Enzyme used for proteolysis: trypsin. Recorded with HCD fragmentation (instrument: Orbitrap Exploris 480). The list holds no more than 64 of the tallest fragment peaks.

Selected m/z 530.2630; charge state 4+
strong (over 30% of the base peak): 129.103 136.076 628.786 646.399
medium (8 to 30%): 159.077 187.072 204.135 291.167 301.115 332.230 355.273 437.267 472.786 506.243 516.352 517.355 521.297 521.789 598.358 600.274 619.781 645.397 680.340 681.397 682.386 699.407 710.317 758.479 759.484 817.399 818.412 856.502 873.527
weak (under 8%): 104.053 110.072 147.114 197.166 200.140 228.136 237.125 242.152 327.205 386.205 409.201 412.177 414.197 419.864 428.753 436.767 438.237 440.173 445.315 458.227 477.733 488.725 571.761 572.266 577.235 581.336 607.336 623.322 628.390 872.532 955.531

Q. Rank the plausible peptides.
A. KIIQDTYGGMGHHGGGAFSGK
Confidence: confident
Lower-ranked matches: none

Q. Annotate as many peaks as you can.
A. 104.053 -> immonium M; 110.072 -> immonium H; 129.103 -> y1-H2O; 136.076 -> immonium Y; 147.114 -> y1; 204.135 -> y2; 242.152 -> internal IQ; 291.167 -> y3; 355.273 -> b3; 409.201 -> y9^2+; 438.237 -> y4; 458.227 -> internal IQDT; 477.733 -> y10^2+; 506.243 -> y11^2+; 571.761 -> y12^2+; 572.266 -> y12^2+ M+1; 581.336 -> b5-NH3; 598.358 -> b5; 600.274 -> y13^2+; 619.781 -> y14-H2O^2+; 623.322 -> y7; 628.786 -> y14^2+; 680.340 -> y8; 681.397 -> b6-H2O; 682.386 -> b6-NH3; 699.407 -> b6; 710.317 -> y15^2+; 817.399 -> y9
Probably mixed in: DANLEALKGK, charge 2, m/z 529.80; its peaks: 187.072 -> b2; 301.115 -> b3; 332.230 -> y3; 414.197 -> b4; 445.315 -> y4; 516.352 -> y5; 645.397 -> y6; 758.479 -> y7